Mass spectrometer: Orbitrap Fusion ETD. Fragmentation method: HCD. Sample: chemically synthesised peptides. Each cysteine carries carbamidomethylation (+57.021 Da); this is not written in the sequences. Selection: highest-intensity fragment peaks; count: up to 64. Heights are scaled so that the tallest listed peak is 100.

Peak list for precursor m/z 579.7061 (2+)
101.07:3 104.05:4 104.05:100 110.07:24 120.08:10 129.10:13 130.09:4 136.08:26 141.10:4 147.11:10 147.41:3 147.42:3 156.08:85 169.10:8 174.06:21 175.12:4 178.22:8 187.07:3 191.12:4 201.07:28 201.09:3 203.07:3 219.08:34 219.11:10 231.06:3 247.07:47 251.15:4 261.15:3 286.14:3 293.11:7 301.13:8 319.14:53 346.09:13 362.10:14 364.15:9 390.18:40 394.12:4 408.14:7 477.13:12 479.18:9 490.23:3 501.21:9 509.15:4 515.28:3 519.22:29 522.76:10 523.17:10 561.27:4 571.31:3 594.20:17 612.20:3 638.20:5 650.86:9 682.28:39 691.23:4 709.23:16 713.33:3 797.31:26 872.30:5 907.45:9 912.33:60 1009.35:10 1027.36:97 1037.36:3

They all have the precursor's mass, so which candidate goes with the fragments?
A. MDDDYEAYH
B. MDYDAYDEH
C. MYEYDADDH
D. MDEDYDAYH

MDDDYEAYH, option A. Matching the b and y ions to the spectrum gives 11 for A, 4 for B, 2 for C and 6 for D.

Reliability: secure, 99%
Ion assignments: y1 156.08, y2 319.14, y3 390.18, y4 519.22, y5 682.28, y6 797.31, y7 912.33, y8 1027.36, b2 247.07, b3 362.10, b4 477.13, y2-H2O 301.13, y4-H2O 501.21, y8-H2O 1009.35, a2 219.08, int EA 201.09, int DD-CO 203.07, int DD 231.06, int YE 293.11, int DDD 346.09, int YEA 364.15, int DDY 394.12, int DYE 408.14, int DYEA 479.18, int DDDY 509.15, int DDYE 523.17, M immonium 104.05, H immonium 110.07, Y immonium 136.08